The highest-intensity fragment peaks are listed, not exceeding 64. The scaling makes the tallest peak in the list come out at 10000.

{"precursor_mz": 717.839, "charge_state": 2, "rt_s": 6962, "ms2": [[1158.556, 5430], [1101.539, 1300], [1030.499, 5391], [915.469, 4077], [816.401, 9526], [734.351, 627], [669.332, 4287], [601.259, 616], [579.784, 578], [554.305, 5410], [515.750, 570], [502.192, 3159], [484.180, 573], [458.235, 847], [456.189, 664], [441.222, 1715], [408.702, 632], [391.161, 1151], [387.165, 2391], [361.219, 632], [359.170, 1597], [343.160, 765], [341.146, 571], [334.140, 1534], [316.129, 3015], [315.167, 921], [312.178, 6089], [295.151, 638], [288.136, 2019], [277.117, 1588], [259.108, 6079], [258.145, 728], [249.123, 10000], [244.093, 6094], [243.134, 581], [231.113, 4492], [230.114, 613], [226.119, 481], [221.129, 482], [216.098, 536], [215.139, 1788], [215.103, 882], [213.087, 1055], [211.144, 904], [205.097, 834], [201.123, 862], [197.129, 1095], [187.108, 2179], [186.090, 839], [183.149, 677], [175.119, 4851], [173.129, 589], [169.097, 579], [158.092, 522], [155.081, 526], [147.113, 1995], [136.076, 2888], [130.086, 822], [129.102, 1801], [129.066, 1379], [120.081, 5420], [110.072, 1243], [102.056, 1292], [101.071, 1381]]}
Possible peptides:
* EFGADVFDLEHR, probability 0.99
PTMs: none; Elemental formula: C64H91N17O21; Calculated mass: 1433.6575 Da; Backbone bonds with an ion: 10 of 11; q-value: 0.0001; From protein: Putative serine protease F56F10.1 (F56F10.1, P90893); Species: Caenorhabditis elegans
Labelled peaks: 175.119: y1; 312.178: y2; 441.222: y3; 554.305: y4; 669.332: y5; 816.401: y6; 408.702: y6(2+); 915.469: y7; 458.235: y7(2+); 1030.499: y8; 515.750: y8(2+); 1101.539: y9; 1158.556: y10; 579.784: y10(2+); 277.117: b2; 334.140: b3; 158.092: y1-NH3; 295.151: y2-NH3; 259.108: b2-H2O; 316.129: b3-H2O; 387.165: b4-H2O; 502.192: b5-H2O; 601.259: b6-H2O; 102.056: a1; 249.123: a2; 101.071: internal GA-CO; 129.066: internal GA; 187.108: internal DV-CO; 205.097: internal FG; 215.103: internal DV; 215.139: internal LE-CO; 243.134: internal LE; 244.093: internal GAD; 343.160: internal GADV; 391.161: internal FGAD; 110.072: imm H; 120.081: imm F

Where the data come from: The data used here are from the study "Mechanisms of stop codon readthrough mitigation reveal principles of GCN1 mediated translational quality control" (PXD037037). Species listed for the study: Caenorhabditis elegans and Homo sapiens. The proteins underwent trypsin digestion. Recorded with HCD fragmentation (instrument: Q Exactive HF).